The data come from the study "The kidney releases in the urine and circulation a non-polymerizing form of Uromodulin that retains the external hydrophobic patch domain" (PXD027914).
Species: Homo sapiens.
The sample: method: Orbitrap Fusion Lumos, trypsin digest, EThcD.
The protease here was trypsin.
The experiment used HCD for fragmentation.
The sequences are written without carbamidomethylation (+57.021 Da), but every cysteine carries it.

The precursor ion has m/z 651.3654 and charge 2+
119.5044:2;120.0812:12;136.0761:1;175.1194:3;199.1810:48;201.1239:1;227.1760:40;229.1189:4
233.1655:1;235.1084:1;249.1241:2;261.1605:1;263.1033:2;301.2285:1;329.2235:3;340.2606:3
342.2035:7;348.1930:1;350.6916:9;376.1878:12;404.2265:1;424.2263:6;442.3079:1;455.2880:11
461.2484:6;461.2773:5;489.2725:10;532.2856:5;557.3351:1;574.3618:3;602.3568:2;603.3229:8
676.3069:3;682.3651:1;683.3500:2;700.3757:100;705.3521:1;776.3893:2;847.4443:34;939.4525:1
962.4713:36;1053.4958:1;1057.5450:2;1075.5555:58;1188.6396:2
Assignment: IILDFPAAGSAAR
Confidence: 0.99
Chemical formula: C59H96N16O17 | Mass error: +1.8 ppm | Intensity explained: 94% | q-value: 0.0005 | Protein: Sulfhydryl oxidase 1 (QSOX1, O00391) | Precursor neutral mass: 1300.716 Da | Specificity: one end was not made by the enzyme | Residues whose order the peaks leave open: S10-A12
Assigned peaks:
- imm F, 120.0812
- y1+, 175.1194
- a2+, 199.1810
- internal LD-CO, 201.1239
- b2+, 227.1760
- internal LD, 229.1189
- internal DF-CO, 235.1084
- internal DF, 263.1033
- b3+, 340.2606
- internal ILD, 342.2035
- y8++, 350.6916
- internal LDF, 376.1878
- y4+, 404.2265
- y9++, 424.2263
- b4+, 455.2880
- y5+, 461.2484
- internal ILDF, 489.2725
- y6+, 532.2856
- a5+, 574.3618
- b5+, 602.3568
- y7+, 603.3229
- y8-H2O+, 682.3651
- y8-NH3+, 683.3500
- y8+, 700.3757
- y9+, 847.4443
- y10+, 962.4713
- y11-H2O+, 1057.5450
- y11+, 1075.5555
- y12+, 1188.6396